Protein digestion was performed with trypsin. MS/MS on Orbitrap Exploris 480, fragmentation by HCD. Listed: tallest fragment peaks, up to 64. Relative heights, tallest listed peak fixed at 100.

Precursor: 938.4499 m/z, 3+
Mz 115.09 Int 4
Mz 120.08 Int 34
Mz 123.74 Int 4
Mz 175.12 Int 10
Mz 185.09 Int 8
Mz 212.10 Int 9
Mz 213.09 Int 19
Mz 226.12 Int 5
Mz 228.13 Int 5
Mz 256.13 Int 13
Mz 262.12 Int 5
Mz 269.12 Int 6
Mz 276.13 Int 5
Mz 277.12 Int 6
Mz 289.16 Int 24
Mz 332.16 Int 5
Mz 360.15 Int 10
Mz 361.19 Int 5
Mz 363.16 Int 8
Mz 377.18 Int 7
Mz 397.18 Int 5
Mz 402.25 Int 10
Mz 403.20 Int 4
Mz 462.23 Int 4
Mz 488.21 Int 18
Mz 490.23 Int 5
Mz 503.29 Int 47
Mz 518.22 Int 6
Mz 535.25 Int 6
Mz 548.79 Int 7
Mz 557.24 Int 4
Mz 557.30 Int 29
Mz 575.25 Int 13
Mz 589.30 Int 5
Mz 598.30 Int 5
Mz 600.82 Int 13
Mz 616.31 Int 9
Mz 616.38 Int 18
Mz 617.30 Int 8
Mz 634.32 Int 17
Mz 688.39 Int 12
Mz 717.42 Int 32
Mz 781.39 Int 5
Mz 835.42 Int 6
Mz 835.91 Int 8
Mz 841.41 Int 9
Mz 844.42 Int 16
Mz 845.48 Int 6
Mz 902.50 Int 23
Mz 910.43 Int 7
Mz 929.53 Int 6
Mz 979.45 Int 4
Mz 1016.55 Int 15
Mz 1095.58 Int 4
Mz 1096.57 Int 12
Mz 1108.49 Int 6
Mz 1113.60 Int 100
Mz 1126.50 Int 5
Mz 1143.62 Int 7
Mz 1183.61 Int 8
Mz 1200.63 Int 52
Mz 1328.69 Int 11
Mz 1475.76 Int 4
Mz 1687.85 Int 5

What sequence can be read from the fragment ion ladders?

The precursor ion (m/z 938.4499, charge 3+) has a neutral mass of 2812.328 Da.

y series (read from the C-terminus; start 19.018, water plus a proton):
y1 175.12: +156.10 = R
y2 289.16: +114.04 = N
y3 402.25: +113.09 = L/I
y4 503.29: +101.04 = T
y5 616.38: +113.09 = L/I
y6 717.42: +101.04 = T
y7 845.48: +128.06 = Q
y8 902.50: +57.02 = G
y9 1016.55: +114.05 = N
y10 1113.60: +97.05 = P
y11 1200.63: +87.03 = S
y12 1328.69: +128.06 = Q
y13 1475.76: +147.07 = F
y15 1687.85: +212.09 = a gap that may be D + P (this step gives no order)
Delta (MH+ - last y): 1125.49 = unidentified residues

b series, N-terminal residue first, counted from a proton (1.007):
b ion 535.25: +534.24 = unidentified residues
b ion 634.32: +99.07 = V
b ion 781.39: +147.07 = F
b ion 910.43: +129.04 = E
b ion 1126.50: +216.07 = a gap that may be D + T, or E + S (this step gives no order)

Result: <gap 534.24>VFE<gap 216.07><gap 212.09>FQSPNGQTLTLNR, incomplete where a mass is shown. Any L could be I.

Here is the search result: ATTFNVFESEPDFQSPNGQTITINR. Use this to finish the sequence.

ATTFN accounts for the 534.24 gap (calc. 534.244).
SE accounts for the 216.07 gap (calc. 216.075).
PD accounts for the 212.09 gap (calc. 212.080).
Total: 2812.330 Da calculated, 2812.328 Da from the precursor.

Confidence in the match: firm, 99%
Fragment ions: 120.08 imm F; 175.12 y1+; 185.09 internal-SP; 212.10 internal-PN; 213.09 internal-PD; 228.13 internal-IN; 256.13 b3-H2O+; 262.12 internal-FN; 269.12 internal-PNG; 276.13 internal-FQ; 277.12 internal-FE; 289.16 y2+; 360.15 internal-PDF; 361.19 internal-FNV; 363.16 internal-TFN; 397.18 internal-PNGQ; 402.25 y3+; 403.20 b4-H2O+; 462.23 internal-TFNV; 488.21 internal-PDFQ; 490.23 internal-NVFE; 503.29 y4+; 518.22 b5-NH3+; 535.25 b5+; 548.79 y10-NH3++; 557.30 y10++; 575.25 internal-PDFQS; 600.82 y11++; 616.31 b6-H2O+; 616.38 y5+; 617.30 b6-NH3+; 634.32 b6+; 717.42 y6+; 781.39 b7+; 835.42 y15-H2O++; 835.91 y15-NH3++; 844.42 y15++; 845.48 y7+; 902.50 y8+; 910.43 b8+; 979.45 b9-H2O+; 1016.55 y9+; 1095.58 y10-H2O+; 1096.57 y10-NH3+; 1108.49 b10-H2O+; 1113.60 y10+; 1126.50 b10+; 1183.61 y11-NH3+; 1200.63 y11+; 1328.69 y12+; 1475.76 y13+; 1687.85 y15+